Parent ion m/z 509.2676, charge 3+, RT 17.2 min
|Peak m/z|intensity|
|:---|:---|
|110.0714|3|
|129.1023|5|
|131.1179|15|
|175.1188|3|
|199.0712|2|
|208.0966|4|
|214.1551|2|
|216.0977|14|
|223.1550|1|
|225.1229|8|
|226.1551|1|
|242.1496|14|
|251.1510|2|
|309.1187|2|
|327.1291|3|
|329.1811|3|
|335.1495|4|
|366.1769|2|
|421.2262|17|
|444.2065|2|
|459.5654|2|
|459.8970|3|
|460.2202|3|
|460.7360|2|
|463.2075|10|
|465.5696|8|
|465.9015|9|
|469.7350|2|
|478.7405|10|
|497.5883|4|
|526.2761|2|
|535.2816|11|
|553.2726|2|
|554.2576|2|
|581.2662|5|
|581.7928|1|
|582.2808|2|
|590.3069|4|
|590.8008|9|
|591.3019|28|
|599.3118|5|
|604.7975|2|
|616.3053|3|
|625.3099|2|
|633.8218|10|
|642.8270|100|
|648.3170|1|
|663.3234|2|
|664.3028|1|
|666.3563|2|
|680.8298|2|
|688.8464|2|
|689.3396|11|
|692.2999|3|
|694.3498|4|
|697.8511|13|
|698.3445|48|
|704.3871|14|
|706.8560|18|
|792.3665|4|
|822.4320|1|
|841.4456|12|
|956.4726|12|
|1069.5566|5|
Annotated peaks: 175.12 y1 +R, 335.15 y2 +C[+57.0215], 463.21 y3 +Q, 591.30 y4 +K, 704.39 y5 +I, 841.45 y6 +H, 421.23 y6++, 956.47 y7 +D, 478.74 y7++, 1069.56 y8 +I, 535.28 y8++, 599.31 y9++ +Q, 642.83 y10++ +S, 706.86 y11++ +Q, 242.15 b2 +IQ, 329.18 b3 +S, 469.74 y7-H2O++, 526.28 y8-H2O++, 590.31 y9-H2O++, 590.80 y9-NH3++, 633.82 y10-H2O++, 697.85 y11-H2O++, 698.34 y11-NH3++, 225.12 b2-NH3, 214.16 a2, 216.10 internal QS, 223.16 internal HI-CO, 251.15 internal HI, 366.18 internal IDH, 444.21 internal SQID, 110.07 H immonium
Proposed peptide: IQSQIDHIKQC[+57.0215]R (99%)
Modified residues: carbamidomethylation on C11; Molecular formula: C63H108N22O20S; Theoretical neutral mass: 1524.7831 Da; Precursor error: -1.4 ppm; Precursor neutral mass: 1524.781 Da

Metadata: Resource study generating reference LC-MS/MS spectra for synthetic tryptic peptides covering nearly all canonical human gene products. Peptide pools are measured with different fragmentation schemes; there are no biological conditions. Conditions of this sample: run type: standard. Fragmentation by HCD. Material: synthetic peptides.